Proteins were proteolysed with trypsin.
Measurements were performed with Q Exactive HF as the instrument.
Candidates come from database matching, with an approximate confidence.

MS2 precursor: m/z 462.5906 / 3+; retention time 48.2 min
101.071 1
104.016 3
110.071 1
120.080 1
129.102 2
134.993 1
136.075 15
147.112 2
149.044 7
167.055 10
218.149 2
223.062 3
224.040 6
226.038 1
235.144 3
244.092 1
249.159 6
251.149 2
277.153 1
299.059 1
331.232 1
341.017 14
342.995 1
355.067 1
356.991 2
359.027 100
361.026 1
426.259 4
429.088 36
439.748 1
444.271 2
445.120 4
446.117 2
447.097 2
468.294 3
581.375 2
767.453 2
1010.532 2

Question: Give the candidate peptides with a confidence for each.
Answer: LYVDQWLHLAK
Estimated confidence: high, 99%
Also possible: none found

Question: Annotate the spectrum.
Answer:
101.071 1 immonium Q
104.016 3 n/a
110.071 1 immonium H
120.080 1 n/a
129.102 2 y1-H2O
134.993 1 n/a
136.075 15 immonium Y
147.112 2 y1
149.044 7 n/a
167.055 10 n/a
218.149 2 y2
223.062 3 n/a
224.040 6 n/a
226.038 1 n/a
235.144 3 n/a
244.092 1 n/a
249.159 6 a2
251.149 2 n/a
277.153 1 b2
299.059 1 n/a
331.232 1 y3
341.017 14 n/a
342.995 1 n/a
355.067 1 n/a
356.991 2 n/a
359.027 100 n/a
361.026 1 n/a
426.259 4 n/a
429.088 36 n/a
439.748 1 y7-NH3^2
444.271 2 n/a
445.120 4 n/a
446.117 2 n/a
447.097 2 n/a
468.294 3 y4
581.375 2 y5
767.453 2 y6
1010.532 2 y8

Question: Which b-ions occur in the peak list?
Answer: b2.